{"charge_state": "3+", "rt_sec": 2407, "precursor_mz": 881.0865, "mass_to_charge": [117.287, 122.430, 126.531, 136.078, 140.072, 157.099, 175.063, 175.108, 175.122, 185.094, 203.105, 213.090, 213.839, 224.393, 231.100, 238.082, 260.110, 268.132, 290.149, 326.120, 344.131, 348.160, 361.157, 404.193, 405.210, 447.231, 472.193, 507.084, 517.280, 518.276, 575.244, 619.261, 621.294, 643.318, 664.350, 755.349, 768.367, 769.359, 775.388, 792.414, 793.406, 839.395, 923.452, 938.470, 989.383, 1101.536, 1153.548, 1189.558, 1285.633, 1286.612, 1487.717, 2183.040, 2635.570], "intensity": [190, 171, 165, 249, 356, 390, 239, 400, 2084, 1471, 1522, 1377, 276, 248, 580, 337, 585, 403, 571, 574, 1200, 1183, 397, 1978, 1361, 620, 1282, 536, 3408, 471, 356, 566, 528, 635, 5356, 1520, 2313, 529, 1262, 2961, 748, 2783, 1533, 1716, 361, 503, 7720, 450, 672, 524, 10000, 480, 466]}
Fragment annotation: 175.122 y1; 405.210 y3; 203.105 y3++; 621.294 y5; 768.367 y6; 839.395 y7; 938.470 y8; 1101.536 y9; 1285.633 y11; 643.318 y11++; 1487.717 y13; 268.132 b2-H2O; 348.160 internal PSY; 447.231 internal PSYV; 136.078 Y immonium
Call: [Carbamyl]-EILANDQGNRTTPSYVAFTDTER (toss-up, 45%); else [Carbamyl]-EIIANDQGNRTTPSYVAFTDTER (toss-up, 45%)

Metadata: Organism of origin: Homo sapiens. MS2 fragmentation method: HCD.